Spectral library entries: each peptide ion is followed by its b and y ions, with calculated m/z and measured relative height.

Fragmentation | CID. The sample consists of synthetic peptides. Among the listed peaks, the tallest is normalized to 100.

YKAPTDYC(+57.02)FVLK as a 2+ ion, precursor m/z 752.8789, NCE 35
260.197 2 y2
292.166 29 b2
359.265 1 y3
363.203 24 b3
506.334 1 y4
571.781 5 y9(2+)
607.300 12 y10(2+)
666.364 3 y5
671.347 8 y11(2+)
676.330 15 b6
679.826 2 b11(2+)
829.428 21 y6
839.393 2 b7
944.455 4 y7
1045.502 4 y8
1142.555 100 y9
1146.492 2 b9
1213.592 78 y10
1245.561 4 b10
1358.645 5 b11

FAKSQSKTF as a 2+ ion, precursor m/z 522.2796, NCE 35
166.086 7 y1
219.113 7 b2
267.134 29 y2
347.208 6 b3
389.216 7 b7(2+)
395.229 7 y3
413.227 49 y7(2+)
434.240 8 b4
439.740 100 b8(2+)
448.745 36 y8(2+)
482.261 11 y4
562.298 8 b5
610.320 5 y5
649.330 10 b6
697.352 41 y6
777.425 75 b7
825.446 17 y7
878.473 3 b8
896.484 3 y8

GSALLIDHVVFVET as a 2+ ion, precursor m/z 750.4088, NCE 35
249.108 15 y2
348.177 10 y3
442.266 2 b5
495.245 31 y4
503.290 3 b10(2+)
555.350 2 b6
576.824 32 b11(2+)
586.322 2 y10(2+)
594.313 3 y5
626.358 76 b12(2+)
642.864 8 y11(2+)
670.377 2 b7
690.880 100 b13(2+)
693.382 6 y6
721.898 6 y13(2+)
830.441 1 y7
906.504 6 b9
945.468 3 y8
1005.573 92 b10
1058.552 2 y9
1152.641 46 b11
1251.710 97 b12

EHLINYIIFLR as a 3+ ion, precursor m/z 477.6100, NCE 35
175.119 2 y1
218.139 1 y3(2+)
274.681 15 y4(2+)
288.203 5 y2
304.164 1 b5(2+)
331.223 7 y5(2+)
385.695 16 b6(2+)
412.755 2 y6(2+)
435.271 37 y3
442.237 84 b7(2+)
498.779 21 b8(2+)
548.355 100 y4
572.313 7 b9(2+)
582.861 1 y9(2+)
607.320 3 b5
628.856 4 b10(2+)
651.390 2 y10(2+)
661.440 5 y5
770.383 34 b6
883.467 13 b7

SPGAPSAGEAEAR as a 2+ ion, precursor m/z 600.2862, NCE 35
185.092 2 b2
242.114 11 b3
246.156 5 y2
313.151 24 b4
375.199 1 y3
410.203 1 b5
444.215 23 y9(2+)
446.236 3 y4
479.733 3 y10(2+)
497.235 2 b6
508.244 3 y11(2+)
556.770 12 y12(2+)
568.273 6 b7
575.278 2 y5
632.300 8 y6
703.337 4 y7
754.337 1 b9
790.369 4 y8
887.422 100 y9
954.416 5 b11
958.459 2 y10
1015.480 6 y11

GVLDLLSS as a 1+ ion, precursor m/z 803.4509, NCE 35
385.208 7 b4
498.292 27 b5
534.277 2 y5
611.376 100 b6
647.361 5 y6
698.408 62 b7

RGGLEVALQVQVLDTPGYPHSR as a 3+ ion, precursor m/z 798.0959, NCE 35
262.151 2 y2
271.151 2 b3
306.677 2 b6(2+)
330.167 4 y5(2+)
342.195 10 b7(2+)
358.677 4 y6(2+)
384.235 4 b4
398.737 11 b8(2+)
399.210 3 y3
407.204 13 y7(2+)
457.728 25 y8(2+)
462.767 8 b9(2+)
496.263 45 y4
512.301 18 b10(2+)
513.278 12 b5
515.241 8 y9(2+)
571.783 9 y10(2+)
576.330 20 b11(2+)
612.346 17 b6
621.317 10 y11(2+)
625.864 40 b12(2+)
659.326 16 y5
682.406 17 b13(2+)
683.383 100 b7
685.347 19 y12(2+)
716.347 33 y6
734.881 30 y13(2+)
739.920 27 b14(2+)
790.444 5 b15(2+)
813.400 72 y7
838.970 8 b16(2+)
855.452 6 y15(2+)
867.481 22 b17(2+)
890.971 8 y16(2+)
914.448 62 y8
924.526 32 b9
940.505 18 y17(2+)
949.013 13 b18(2+)
997.539 10 b19(2+)
1005.026 12 y18(2+)
1023.595 28 b10
1029.475 40 y9
1061.568 8 y19(2+)
1066.068 18 b20(2+)
1090.079 9 y20(2+)
1109.584 17 b21(2+)
1118.590 3 y21(2+)
1142.559 26 y10
1151.653 15 b11
1241.627 9 y11
1250.722 14 b12
1363.806 9 b13
1369.686 3 y12
1478.833 10 b14
1579.880 6 b15

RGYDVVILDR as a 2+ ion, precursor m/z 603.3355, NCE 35
175.119 11 y1
290.146 3 y2
345.682 4 b6(2+)
357.729 1 y6(2+)
377.193 4 b3
403.230 7 y3
415.243 2 y7(2+)
458.766 3 b8(2+)
492.220 98 b4
496.774 11 y8(2+)
516.314 9 y4
525.285 2 y9(2+)
591.289 6 b5
615.382 7 y5
690.357 21 b6
714.451 100 y6
803.441 31 b7
829.478 7 y7
916.525 14 b8
992.541 5 y8
1031.552 81 b9
1049.563 22 y9

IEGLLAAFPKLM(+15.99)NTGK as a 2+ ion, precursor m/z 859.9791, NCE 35
300.155 7 b3
413.239 11 b4
419.225 4 y4
526.324 7 b5
566.260 11 y5
597.361 14 b6
650.870 4 b12(2+)
653.863 14 y12(2+)
668.398 18 b7
679.344 11 y6
710.405 7 y13(2+)
738.916 46 y14(2+)
758.416 11 b14(2+)
786.926 14 b15(2+)
803.437 36 y15(2+)
807.439 7 y7
815.466 25 b8
904.492 100 y8
1040.614 4 b10
1051.560 57 y9
1122.598 54 y10
1153.698 7 b11
1193.635 50 y11
1300.733 7 b12
1306.719 14 y12
1476.824 4 y14